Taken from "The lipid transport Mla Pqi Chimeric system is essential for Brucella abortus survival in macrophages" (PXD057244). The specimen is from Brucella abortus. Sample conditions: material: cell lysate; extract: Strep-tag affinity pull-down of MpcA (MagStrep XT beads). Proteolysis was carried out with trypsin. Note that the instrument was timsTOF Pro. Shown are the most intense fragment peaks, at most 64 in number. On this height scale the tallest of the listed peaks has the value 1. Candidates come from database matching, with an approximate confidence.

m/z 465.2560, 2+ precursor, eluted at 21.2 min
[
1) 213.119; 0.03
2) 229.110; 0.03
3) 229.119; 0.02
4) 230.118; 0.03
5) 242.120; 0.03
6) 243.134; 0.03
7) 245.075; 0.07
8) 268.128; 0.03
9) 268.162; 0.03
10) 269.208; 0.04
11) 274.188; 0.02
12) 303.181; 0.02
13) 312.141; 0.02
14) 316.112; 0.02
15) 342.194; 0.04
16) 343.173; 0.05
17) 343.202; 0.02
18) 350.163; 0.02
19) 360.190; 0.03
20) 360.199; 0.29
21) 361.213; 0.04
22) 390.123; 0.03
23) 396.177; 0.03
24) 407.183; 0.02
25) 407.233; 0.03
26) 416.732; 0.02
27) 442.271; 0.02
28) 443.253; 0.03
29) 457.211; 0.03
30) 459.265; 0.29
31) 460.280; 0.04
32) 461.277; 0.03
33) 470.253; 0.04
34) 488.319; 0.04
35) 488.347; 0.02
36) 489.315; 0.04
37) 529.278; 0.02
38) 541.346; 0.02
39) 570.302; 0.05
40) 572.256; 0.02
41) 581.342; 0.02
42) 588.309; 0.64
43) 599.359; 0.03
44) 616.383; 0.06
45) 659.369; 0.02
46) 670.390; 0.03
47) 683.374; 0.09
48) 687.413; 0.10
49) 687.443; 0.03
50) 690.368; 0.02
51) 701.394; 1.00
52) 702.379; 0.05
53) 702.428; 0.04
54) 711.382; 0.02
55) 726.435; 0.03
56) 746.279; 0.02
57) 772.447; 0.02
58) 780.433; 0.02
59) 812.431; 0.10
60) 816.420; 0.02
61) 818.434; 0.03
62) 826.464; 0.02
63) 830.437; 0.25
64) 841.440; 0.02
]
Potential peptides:
1. VELEVGGAR, confident
Modifications: none; Formula: C39H68N12O14; Precursor error: -0.4 ppm; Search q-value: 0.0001; Neutral mass: 928.497 Da
Assigned peaks: 701.394 is y7; 588.309 is y6; 360.199 is y4; 459.265 is y5; 830.437 is y8; 812.431 is y8-H2O; 683.374 is y7-H2O; 570.302 is b5; 343.173 is y4-NH3; 342.194 is y7-H2O²⁺; 243.134 is int. EL; 229.119 is b2; 303.181 is y3